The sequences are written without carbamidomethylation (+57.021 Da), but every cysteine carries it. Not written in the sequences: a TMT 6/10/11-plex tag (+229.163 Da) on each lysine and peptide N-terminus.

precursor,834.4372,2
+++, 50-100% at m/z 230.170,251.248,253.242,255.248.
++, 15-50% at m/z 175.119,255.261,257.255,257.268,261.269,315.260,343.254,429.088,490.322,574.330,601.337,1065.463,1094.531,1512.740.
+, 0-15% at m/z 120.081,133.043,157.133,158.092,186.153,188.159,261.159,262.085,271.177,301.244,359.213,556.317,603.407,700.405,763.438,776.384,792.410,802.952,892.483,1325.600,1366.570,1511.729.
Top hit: LFLCESDQSAIR, probability 0.99
Chemical formula: C69[13C]4H119N18[15N]O23S
Mass error: +2.8 ppm
Backbone bonds with an ion: 7 of 11
Observed mass: 1666.860 Da
Marked peaks:
| m/z | ion |
|---|---|
| 175.119 | y(1) |
| 574.330 | y(5) |
| 776.384 | y(7) |
| 1065.463 | y(9) |
| 343.254 | b(1) |
| 490.322 | b(2) |
| 603.407 | b(3) |
| 763.438 | b(4) |
| 892.483 | b(5) |
| 1094.531 | b(7) |
| 158.092 | y(1)-17 |
| 271.177 | y(2)-17 |
| 556.317 | y(5)-18 |
| 315.260 | a(1) |
| 120.081 | F immonium |
| 133.043 | C(cam) immonium |
| 230.170 | cleaved tag |

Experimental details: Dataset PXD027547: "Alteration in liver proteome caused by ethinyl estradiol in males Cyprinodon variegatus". Sample source (organism): Cyprinodon variegatus. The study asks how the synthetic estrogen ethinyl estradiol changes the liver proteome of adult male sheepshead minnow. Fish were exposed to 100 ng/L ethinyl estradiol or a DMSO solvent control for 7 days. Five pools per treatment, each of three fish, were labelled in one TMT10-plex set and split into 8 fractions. Sample details: run type: fraction series; material: liver; sex: male; TMT mix: 5 ethinyl estradiol 100 ng/L pools and 5 solvent control (DMSO) pools; time: 7 days exposure. Digestion was done with trypsin. Run on LTQ Orbitrap Elite.